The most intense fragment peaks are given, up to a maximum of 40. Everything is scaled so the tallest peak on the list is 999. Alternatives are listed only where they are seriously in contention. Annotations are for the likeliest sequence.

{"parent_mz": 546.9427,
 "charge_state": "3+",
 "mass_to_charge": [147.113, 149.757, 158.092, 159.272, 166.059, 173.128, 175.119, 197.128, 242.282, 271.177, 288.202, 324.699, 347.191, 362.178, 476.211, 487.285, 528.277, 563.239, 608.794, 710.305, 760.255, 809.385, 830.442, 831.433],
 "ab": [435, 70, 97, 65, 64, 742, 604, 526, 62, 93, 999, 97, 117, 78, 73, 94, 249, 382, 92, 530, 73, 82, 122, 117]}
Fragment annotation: 175.119 y1, 710.305 y6, 563.239 y5, 830.442 b8, 158.092 y1-17, 809.385 y7, 476.211 y4
Proposed peptide: KMGIETVAVFSDADR
Conf.: 0.90
Next best: -
Modifications: none
Error: -1.2 ppm
Source protein: Methylcrotonoyl-CoA carboxylase subunit alpha, mitochondrial (mccc-1, O45430)
Protein's organism: Caenorhabditis elegans
Neutral mass: 1637.806 Da
Order taken from the database: K1-A8, D12-D14

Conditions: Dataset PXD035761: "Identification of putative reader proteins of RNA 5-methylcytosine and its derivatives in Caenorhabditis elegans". The sample originates from Caenorhabditis elegans. Recorded for this sample: material: whole worm lysate, RNA bait pulldown; time: gravid adult; medium: NGM plates with E. coli HB101. Digestion: trypsin. The measurements were made on Q Exactive. Multiply charged fragments may be listed at their singly charged m/z, since the data were charge-deconvoluted.